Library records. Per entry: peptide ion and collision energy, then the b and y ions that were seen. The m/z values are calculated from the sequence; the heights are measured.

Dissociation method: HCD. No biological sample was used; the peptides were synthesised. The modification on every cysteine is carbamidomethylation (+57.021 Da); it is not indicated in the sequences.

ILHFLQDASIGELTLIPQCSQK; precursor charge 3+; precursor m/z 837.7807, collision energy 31
147.11		1100 y1
227.18		900 b2
364.23		700 b3
374.18		1200 y6++
511.30		400 b4
522.23		1000 y4
598.33		500 b11++
650.29		400 y5
662.85		400 b12++
747.35		10000 y6
752.45		600 b6
769.91		600 b14++
860.43		2700 y7
867.47		700 b7
938.51		1100 b8
973.51		1000 y8
1025.54		1400 b9
1074.56		1200 y9
1075.57		400 b19++
1138.63		500 b10
1187.65		300 y10
1195.65		600 b11
1324.69		800 b12

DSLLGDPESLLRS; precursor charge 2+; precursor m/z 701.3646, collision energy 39
106.05		100 y1
203.07		1200 b2
262.15		300 y2
316.15		1000 b3
375.24		300 y3
401.23		300 y7++
488.32		300 y4
575.35		1300 y5
704.39		300 y6
801.45		10000 y7
916.47		400 y8
973.49		2100 y9
1086.58		800 y10

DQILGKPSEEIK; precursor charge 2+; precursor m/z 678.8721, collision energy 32
147.11		1300 y1
244.09		10000 b2
260.20		1500 y2
357.18		3999 b3
389.24		300 y3
444.25		200 y8++
470.26		400 b4
500.79		1000 y9++
518.28		200 y4
527.28		200 b5
557.33		1300 y10++
605.31		200 y5
621.36		400 y11++
702.37		5698 y6
830.46		800 y7
887.48		5400 y8
968.50		100 b9
1000.57		4500 y9
1097.55		700 b10
1113.65		1300 y10
1210.63		200 b11

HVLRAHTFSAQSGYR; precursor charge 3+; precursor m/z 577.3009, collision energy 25
175.12		400 y1
237.13		3301 b2
357.71		2100 b6++
408.24		2200 b7++
481.77		2700 b8++
482.24		400 y4
525.29		1600 b9++
560.80		1400 b10++
610.29		600 y5
624.83		1300 b11++
681.33		1801 y6
714.42		1200 b6
747.38		10000 y13++
768.36		7300 y7
796.92		5601 y14++
915.43		2000 y8
1016.48		500 y9

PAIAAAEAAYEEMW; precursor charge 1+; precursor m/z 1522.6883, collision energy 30
169.10		4600 b2
205.10		600 y1
282.18		6401 b3
336.14		600 y2
353.22		7402 b4
424.26		8101 b5
495.29		6699 b6
624.34		8599 b7
695.37		10000 b8
766.41		7598 b9
929.47		1801 b10
1058.52		1500 b11
1187.56		1801 b12

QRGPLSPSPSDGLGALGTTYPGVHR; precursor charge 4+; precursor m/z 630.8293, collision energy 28
175.12		1200 y1
276.67		200 b5++
283.16		3401 y5++
285.17		300 b2
312.18		700 y2
320.18		500 b6++
342.19		200 b3
364.70		600 y6++
368.71		1000 b7++
391.21		200 y11+++
412.22		1500 b8++
465.74		400 y8++
468.27		1000 y4
494.25		800 y9++
504.27		200 b10++
550.80		800 y10++
552.33		2400 b5
565.32		10000 y5
566.63		2200 y17+++
590.29		600 b12++
614.83		1000 y12++
627.99		500 y19+++
639.36		7798 b6
646.83		300 b13++
675.34		200 b14++
699.88		800 y14++
710.86		500 b15++
728.38		2200 y6
757.39		700 y15++
767.40		500 b16++
800.91		900 y16++
823.44		5298 b8
829.43		1801 y7
846.44		300 b18++
849.43		5200 y17++
892.95		700 y18++
930.48		800 y8
941.48		900 y19++
987.50		2700 y9
1100.58		900 y10
1122.55		200 b11
1228.64		500 y12

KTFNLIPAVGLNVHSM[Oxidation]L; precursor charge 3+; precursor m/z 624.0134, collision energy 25
132.10		600 y1
302.68		200 b5++
359.22		1100 b6++
366.17		300 y3
407.74		1100 b7++
415.22		600 y7++
443.26		1000 b8++
443.73		700 y8++
491.26		500 b4
492.80		500 b9++
493.26		1500 y9++
503.23		1400 y4
521.31		800 b10++
577.31		10000 y11++
602.30		900 y5
604.35		5000 b5
633.85		200 y12++
634.87		200 b12++
684.41		200 b13++
716.34		3000 y6
717.43		7598 b6
752.94		100 b14++
829.42		1500 y7
869.97		700 b16++
871.47		300 y16++
885.52		5200 b8
886.45		6001 y8
984.59		1100 b9
985.51		1500 y9
1041.61		1400 b10
1056.55		400 y10
1153.60		2100 y11

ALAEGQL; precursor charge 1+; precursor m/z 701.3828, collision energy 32
132.10		200 y1
185.13		10000 b2
256.17		9800 b3
260.16		2900 y2
317.18		2400 y3
385.21		3799 b4
442.23		1300 b5
446.22		1100 y4
517.26		1600 y5
570.29		1600 b6

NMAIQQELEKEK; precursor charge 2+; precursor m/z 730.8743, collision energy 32
147.11		1600 y1
246.09		9702 b2
276.16		800 y2
317.13		10000 b3
404.25		1100 y3
430.21		1400 b4
533.29		1100 y4
572.81		1000 y9++
608.33		1899 y10++
646.38		700 y5
673.85		900 y11++
775.42		1700 y6
903.48		2500 y7
1031.54		4800 y8
1144.62		5400 y9
1215.66		4600 y10

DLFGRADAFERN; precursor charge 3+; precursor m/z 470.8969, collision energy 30
229.12		800 b2
289.16		200 y2
418.20		400 y3
518.25		2700 y9++
565.27		300 y4
591.79		10000 y10++
636.31		300 y5
751.34		100 y6
822.37		100 y7

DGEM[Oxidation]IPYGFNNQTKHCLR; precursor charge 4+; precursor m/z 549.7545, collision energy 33
173.06		700 b2
175.12		1700 y1
288.20		700 y2
293.15		400 y4++
302.10		1801 b3
407.72		300 y6++
448.23		1899 y3
449.13		4299 b4
513.25		200 y12+++
528.77		1700 y8++
545.60		2500 y13+++
562.22		2300 b5
583.29		200 y14+++
585.29		3999 y4
585.79		4099 y9++
659.33		1500 y10++
687.84		10000 y11++
694.33		500 y17+++
713.39		1200 y5
769.37		4600 y12++
814.44		1801 y6
817.90		3201 y13++
942.49		600 y7
1056.54		400 y8
1170.58		500 y9

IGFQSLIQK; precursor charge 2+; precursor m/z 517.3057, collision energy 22
147.11		3000 y1
171.11		3000 b2
275.17		2000 y2
318.18		2000 b3
388.26		2000 y3
432.25		10000 y7++
446.24		2000 b4
588.37		6001 y5
646.36		1000 b6
716.43		5000 y6
863.50		3999 y7
887.50		1000 b8
920.52		10000 y8

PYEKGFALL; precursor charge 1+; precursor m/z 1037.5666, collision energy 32
245.19		500 y2
261.12		5698 b2
390.17		9800 b3
518.26		5098 b4
575.28		3799 b5
648.41		4800 y6
722.35		6602 b6
777.45		2100 y7
793.39		10000 b7
906.47		8701 b8
940.51		800 y8

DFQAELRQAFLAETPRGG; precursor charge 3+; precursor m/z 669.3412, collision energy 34
133.06		548 y2
193.61		411 y4++
263.10		3289 b2
386.21		2876 y4
391.16		2192 b3
400.72		137 y8++
430.72		411 b7++
462.20		959 b4
487.26		4795 y5
494.75		1506 b8++
530.26		1781 b9++
591.24		274 b5
603.80		548 b10++
616.30		5752 y6
651.85		1096 y12++
660.34		274 b11++
687.34		10000 y7
708.39		3425 y13++
772.91		3562 y14++
800.43		4521 y8
808.43		7808 y15++
860.43		685 b7
872.46		3835 y16++
947.49		1370 y9
988.48		411 b8
1018.53		274 y10
1059.52		1918 b9
1146.59		274 y11
1206.59		1644 b10